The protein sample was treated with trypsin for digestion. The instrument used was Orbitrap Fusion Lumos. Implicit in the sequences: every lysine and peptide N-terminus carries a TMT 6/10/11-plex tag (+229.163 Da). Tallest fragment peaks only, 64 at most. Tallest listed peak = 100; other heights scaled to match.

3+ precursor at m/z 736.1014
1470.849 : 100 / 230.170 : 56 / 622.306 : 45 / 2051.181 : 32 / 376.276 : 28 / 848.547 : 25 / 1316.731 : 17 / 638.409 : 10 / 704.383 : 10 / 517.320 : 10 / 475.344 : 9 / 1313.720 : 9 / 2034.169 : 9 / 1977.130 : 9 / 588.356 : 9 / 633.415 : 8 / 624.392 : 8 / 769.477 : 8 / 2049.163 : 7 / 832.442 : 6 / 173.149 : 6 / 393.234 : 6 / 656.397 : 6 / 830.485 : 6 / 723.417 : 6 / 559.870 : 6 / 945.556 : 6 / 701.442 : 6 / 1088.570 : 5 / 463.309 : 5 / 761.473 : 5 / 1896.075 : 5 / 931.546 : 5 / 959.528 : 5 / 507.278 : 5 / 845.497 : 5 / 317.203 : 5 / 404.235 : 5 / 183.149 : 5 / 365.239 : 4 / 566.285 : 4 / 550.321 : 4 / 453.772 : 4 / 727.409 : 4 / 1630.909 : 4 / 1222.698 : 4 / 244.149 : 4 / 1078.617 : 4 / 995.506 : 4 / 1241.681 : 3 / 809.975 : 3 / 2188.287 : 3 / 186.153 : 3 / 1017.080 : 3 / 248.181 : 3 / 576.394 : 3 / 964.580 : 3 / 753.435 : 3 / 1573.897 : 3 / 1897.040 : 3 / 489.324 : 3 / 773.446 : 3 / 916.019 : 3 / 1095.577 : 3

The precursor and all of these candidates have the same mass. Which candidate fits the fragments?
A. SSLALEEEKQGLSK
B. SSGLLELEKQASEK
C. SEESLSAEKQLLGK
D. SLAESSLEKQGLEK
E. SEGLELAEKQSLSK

Result: A, SSLALEEEKQGLSK. Looking at matched b and y ions, we get 23 for A, 5 for B, 4 for C, 4 for D and 7 for E.

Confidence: 99%
Ion assignments: 376.276 = y1, 463.309 = y2, 576.394 = y3, 633.415 = y4, 761.473 = y5, 559.870 = y6^2+, 624.392 = y7^2+, 753.435 = y9^2+, 809.975 = y10^2+, 845.497 = y11^2+, 945.556 = y13^2+, 317.203 = b1, 404.235 = b2, 517.320 = b3, 588.356 = b4, 701.442 = b5, 830.485 = b6, 959.528 = b7, 1088.570 = b8, 723.417 = b9^2+, 1573.897 = b10, 1630.909 = b11, 916.019 = b13^2+, 489.324 = a3, 230.170 = whole tag